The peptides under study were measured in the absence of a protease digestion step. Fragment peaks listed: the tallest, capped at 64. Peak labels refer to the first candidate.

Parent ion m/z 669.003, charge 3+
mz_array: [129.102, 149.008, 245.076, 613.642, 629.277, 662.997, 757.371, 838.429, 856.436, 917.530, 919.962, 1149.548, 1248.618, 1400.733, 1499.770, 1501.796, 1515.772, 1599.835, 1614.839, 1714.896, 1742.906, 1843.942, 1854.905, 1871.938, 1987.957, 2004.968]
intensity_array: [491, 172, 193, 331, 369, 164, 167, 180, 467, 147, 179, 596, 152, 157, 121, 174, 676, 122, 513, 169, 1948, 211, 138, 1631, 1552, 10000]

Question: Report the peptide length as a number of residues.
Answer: It contains 16 residues.

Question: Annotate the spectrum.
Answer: 2004.968 = p, 1742.906 = b14, 1871.938 = b15, 1515.772 = b12, 1149.548 = y9, 1614.839 = b13, 856.436 = b7, 629.277 = b5, 1843.942 = a15, 245.076 = y2-18, 838.429 = b7-18, 1714.896 = a14, 757.371 = b6, 662.997 = p-18^3+, 1400.733 = b11, 1248.618 = y10, 1854.905 = b15-17

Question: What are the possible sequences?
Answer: RGDNWKVFQLRDVQED, probability 99%

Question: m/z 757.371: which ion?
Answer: At m/z 757.371: b6, corresponding to the first 6 residues (RGDNWK), charge 1+.

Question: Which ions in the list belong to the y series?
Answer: y9 and y10.

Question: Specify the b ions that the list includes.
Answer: b5, b6, b7, b11, b12, b13, b14 and b15.

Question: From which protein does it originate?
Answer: Intercellular adhesion molecule 1 (ICAM1, Q95132), residues 71 to 86 (not unique: other genes encoding it, 1).